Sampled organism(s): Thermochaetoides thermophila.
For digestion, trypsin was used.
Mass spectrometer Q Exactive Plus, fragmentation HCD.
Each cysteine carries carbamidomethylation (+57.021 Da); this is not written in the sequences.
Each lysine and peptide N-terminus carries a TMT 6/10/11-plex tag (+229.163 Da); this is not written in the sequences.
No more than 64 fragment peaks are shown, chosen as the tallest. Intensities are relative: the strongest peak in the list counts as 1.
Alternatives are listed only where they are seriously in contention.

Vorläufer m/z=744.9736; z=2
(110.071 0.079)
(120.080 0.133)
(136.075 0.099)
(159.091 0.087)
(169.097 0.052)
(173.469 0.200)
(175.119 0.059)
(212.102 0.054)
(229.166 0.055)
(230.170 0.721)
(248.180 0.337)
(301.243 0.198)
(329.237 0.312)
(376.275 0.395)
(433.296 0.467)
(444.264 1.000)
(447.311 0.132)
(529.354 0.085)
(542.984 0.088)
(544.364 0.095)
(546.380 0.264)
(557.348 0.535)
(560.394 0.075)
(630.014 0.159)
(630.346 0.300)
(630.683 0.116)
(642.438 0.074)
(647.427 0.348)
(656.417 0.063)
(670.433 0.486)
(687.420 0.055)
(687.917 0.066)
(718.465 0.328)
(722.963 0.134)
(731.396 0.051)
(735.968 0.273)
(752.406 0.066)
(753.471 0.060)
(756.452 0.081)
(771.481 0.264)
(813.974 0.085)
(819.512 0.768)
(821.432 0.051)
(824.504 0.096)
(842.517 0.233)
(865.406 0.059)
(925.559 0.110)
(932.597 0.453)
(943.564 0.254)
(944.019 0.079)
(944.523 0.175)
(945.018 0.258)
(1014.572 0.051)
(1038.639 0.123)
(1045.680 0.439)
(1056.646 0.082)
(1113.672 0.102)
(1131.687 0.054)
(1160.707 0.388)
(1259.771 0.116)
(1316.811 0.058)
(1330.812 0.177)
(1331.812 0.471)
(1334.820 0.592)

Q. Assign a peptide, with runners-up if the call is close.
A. VDIITATLGK, 0.99

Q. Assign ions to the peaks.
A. cleaved tag 230.17, a1 301.24, b1 329.24, y1 376.28, y2 433.30, b2 444.26, a3 529.35, y3 546.38, b3 557.35, a4 642.44, y4 647.43, b4 670.43, y5 718.47, parent-H2O 2+ 735.97, b5-H2O 753.47, b5 771.48, y6 819.51, b6-H2O 824.50, b6 842.52, b7-H2O 925.56, y7 932.60, b7 943.56, b8-H2O 1038.64, y8 1045.68, b8 1056.65, b9 1113.67, y9 1160.71